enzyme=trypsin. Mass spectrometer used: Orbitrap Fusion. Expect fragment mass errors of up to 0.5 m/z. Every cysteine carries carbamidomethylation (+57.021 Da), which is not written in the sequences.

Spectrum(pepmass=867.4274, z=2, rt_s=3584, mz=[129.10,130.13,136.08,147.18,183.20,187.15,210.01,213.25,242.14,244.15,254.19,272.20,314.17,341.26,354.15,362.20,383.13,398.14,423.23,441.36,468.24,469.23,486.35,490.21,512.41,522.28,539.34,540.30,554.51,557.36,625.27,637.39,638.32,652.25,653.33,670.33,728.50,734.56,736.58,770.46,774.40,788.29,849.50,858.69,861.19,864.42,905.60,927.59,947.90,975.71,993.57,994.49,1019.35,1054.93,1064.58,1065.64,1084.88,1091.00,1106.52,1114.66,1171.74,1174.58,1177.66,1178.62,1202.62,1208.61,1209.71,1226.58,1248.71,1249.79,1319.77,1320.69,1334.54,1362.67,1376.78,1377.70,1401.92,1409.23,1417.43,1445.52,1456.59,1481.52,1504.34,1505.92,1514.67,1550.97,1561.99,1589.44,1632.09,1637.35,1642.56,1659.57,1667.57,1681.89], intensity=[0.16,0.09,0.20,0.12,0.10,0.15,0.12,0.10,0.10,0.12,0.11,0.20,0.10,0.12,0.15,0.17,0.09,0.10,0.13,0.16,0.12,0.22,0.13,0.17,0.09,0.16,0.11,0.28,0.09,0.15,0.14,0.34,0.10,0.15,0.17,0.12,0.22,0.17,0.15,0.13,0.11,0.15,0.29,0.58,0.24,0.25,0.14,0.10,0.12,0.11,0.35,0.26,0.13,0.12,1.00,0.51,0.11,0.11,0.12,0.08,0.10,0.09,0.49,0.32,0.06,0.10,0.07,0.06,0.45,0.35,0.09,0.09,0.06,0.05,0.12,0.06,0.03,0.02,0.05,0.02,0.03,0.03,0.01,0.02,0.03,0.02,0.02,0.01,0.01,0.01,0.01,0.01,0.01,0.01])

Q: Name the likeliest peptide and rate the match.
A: ADGNGAAIAEQVFQNTK [firm, 99%]

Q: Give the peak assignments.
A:
mz,ion
129.10,y1-H2O
147.18,y1
187.15,b2
244.15,b3
341.26,b4-NH3
362.20,y3
398.14,b5-NH3
468.24,b6-H2O
469.23,b6-NH3
486.35,b6
490.21,y4
539.34,b7-H2O
540.30,b7-NH3
557.36,b7
637.39,y5
638.32,y5 M+1
652.25,b8-H2O
653.33,b8-NH3
670.33,b8
736.58,y6
774.40,y15^2
858.69,parent-H2O^2
864.42,y7
993.57,y8
994.49,y8 M+1
1064.58,y9
1065.64,y9 M+1
1177.66,y10
1178.62,y10 M+1
1226.58,b13-H2O
1248.71,y11
1249.79,y11 M+1
1319.77,y12
1320.69,y12 M+1
1376.78,y13
1377.70,y13 M+1

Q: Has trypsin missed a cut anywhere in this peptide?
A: None.

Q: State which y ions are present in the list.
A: y1, y3, y4, y5, y6, y7, y8, y9, y10, y11, y12, y13 and y15.

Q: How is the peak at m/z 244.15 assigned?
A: It is b3 at m/z 244.15: the first 3 residues (ADG), charge 1+.